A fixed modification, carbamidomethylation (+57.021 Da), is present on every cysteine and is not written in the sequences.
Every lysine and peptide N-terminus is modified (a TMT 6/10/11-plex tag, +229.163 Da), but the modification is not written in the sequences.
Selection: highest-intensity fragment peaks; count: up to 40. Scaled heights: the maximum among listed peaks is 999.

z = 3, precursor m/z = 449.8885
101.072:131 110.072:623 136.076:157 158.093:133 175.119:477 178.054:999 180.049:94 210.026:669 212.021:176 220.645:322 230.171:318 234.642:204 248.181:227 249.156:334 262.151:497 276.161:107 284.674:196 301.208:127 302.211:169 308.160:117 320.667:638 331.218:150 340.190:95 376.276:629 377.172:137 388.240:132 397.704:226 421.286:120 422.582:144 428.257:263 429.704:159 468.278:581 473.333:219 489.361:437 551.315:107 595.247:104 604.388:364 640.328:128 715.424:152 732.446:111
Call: GTHDLW(diox)DSR (fairly high)
Calculated mass: 1346.6418 Da
Precursor mass error: +1.4 ppm
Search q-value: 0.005
Neutral mass: 1346.644 Da
Peak identities: 110.072: imm H | 158.093: y1-NH3 | 175.119: y1 | 230.171: whole tag | 262.151: y2 | 320.667: b4^2 | 388.240: b2 | 595.247: y4 | 640.328: b4

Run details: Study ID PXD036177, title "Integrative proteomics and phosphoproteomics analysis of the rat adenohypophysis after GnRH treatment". The sample derives from Rattus norvegicus. Recorded for this sample: material: adenohypophysis; multiplexed conditions: negative control and GnRH (gonadorelin) treated. Protease: trypsin. Which instrument and fragmentation? Q Exactive HF and HCD.